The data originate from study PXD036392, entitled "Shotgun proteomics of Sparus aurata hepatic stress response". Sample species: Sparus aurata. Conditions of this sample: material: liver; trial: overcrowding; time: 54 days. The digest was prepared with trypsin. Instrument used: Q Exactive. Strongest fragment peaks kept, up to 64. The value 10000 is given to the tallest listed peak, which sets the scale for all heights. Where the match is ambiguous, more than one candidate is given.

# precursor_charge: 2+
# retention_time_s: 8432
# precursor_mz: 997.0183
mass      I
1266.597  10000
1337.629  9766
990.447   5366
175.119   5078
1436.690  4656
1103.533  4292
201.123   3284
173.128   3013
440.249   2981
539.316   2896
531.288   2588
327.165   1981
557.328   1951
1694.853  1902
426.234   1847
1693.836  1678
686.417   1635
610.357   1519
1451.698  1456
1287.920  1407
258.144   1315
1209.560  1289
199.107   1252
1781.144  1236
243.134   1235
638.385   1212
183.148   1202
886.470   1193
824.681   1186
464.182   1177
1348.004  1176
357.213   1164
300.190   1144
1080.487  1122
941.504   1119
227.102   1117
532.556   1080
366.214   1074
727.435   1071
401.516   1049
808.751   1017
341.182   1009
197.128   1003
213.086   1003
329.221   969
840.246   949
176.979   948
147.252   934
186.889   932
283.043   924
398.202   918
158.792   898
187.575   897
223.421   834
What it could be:
- TVVSGLVAYISQEDLQDR | 0.99
PTMs: none; Monoisotopic mass: 1992.0164 Da; Precursor mass error: +2.8 ppm; Explained intensity: 61%; Protein's organism: Sparus aurata; Observed mass: 1992.022 Da
Ion assignments: 175.119 [y1], 531.288 [y4], 990.447 [y8], 1103.533 [y9], 1266.597 [y10], 1337.629 [y11], 1436.690 [y12], 1693.836 [y15], 201.123 [b2], 300.190 [b3], 557.328 [b6], 727.435 [b8], 426.234 [b5-H2O], 539.316 [b6-H2O], 638.385 [b7-H2O], 173.128 [a2], 258.144 [internal SGL], 357.213 [internal VSGL], 1694.853 [y15 isotope]